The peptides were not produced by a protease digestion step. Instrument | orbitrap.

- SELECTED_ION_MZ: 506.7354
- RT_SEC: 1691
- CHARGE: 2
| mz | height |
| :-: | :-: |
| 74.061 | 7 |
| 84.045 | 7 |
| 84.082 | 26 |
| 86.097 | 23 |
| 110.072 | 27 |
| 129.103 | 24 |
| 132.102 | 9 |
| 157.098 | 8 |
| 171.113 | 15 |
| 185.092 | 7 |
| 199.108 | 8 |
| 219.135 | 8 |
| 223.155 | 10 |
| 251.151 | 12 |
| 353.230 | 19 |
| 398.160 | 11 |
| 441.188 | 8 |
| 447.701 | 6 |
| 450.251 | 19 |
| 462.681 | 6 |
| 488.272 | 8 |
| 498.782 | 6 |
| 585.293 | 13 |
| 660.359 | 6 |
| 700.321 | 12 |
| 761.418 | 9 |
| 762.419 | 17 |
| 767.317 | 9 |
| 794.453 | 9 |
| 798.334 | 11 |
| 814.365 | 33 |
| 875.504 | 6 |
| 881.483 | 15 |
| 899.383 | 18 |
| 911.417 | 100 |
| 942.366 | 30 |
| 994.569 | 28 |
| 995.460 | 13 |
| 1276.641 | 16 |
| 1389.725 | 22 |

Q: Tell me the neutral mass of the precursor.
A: It is 1011.456 Da, since (m/z − 1.00728) × 2 gives that value.

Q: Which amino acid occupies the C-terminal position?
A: Leucine or isoleucine [L/I].

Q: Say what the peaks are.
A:
mz,ion
132.10,y1+
585.29,y5+
700.32,y6+
814.37,y7+
911.42,y8+
199.11,b2+
441.19,b8++
251.15,y2-H2O+
447.70,y8-NH3++
74.06,a1+
171.11,a2+
86.10,imm L/I
110.07,imm H

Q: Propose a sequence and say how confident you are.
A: TPNDGRCHL, probability 0.99
Probably co-isolated: RPVPKDTSL (2+), giving y2+ 219.14, b3+ 353.23, y6+ 660.36, b7+ 794.45, b8+ 881.48